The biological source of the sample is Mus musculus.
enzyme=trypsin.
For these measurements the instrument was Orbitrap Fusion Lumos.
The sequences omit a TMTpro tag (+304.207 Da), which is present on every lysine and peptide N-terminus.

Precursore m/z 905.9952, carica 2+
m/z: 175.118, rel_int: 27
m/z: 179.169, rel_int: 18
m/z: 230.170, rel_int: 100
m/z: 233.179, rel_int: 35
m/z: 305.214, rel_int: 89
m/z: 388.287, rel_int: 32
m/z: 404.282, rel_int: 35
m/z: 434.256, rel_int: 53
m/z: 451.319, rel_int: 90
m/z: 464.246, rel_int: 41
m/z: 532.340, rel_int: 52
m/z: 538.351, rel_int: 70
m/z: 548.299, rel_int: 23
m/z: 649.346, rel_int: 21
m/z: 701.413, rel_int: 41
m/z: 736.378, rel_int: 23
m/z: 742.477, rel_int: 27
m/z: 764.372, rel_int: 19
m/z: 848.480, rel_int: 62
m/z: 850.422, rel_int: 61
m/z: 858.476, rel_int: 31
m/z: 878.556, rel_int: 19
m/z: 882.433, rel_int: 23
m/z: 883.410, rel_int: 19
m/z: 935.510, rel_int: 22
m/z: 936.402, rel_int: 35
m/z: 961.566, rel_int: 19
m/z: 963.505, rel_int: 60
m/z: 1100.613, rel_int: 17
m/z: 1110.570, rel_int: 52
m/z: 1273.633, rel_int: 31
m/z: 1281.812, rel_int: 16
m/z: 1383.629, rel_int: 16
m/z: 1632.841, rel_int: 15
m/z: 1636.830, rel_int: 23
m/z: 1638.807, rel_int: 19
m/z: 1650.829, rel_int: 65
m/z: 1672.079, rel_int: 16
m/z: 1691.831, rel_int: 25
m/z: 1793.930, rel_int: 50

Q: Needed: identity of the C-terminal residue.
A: K (lysine).

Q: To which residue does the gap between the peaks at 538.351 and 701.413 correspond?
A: Taking the difference yields 163.062, in agreement with tyrosine (Y), residue mass 163.063.

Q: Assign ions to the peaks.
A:
* 451.32 = y1 +K
* 538.35 = y2 +S
* 701.41 = y3 +Y
* 848.48 = y4 +F
* 961.57 = y5 +I
* 434.26 = b1 +E
* 548.30 = b2 +N
* 649.35 = b3 +T
* 736.38 = b4 +S
* 850.42 = b5 +N
* 963.51 = b6 +I
* 1110.57 = b7 +F
* 1273.63 = b8 +Y
* 935.51 = a6
* 305.21 = whole tag

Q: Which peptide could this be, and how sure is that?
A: ENTSNIFYSK
Probability correct: 99%
Alternative assignments: none in contention

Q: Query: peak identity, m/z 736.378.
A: Ion: b4. m/z: 736.378. Corresponds to the first 4 residues (ENTS), charge 1+.

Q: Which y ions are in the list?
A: y1, y2, y3, y4 and y5.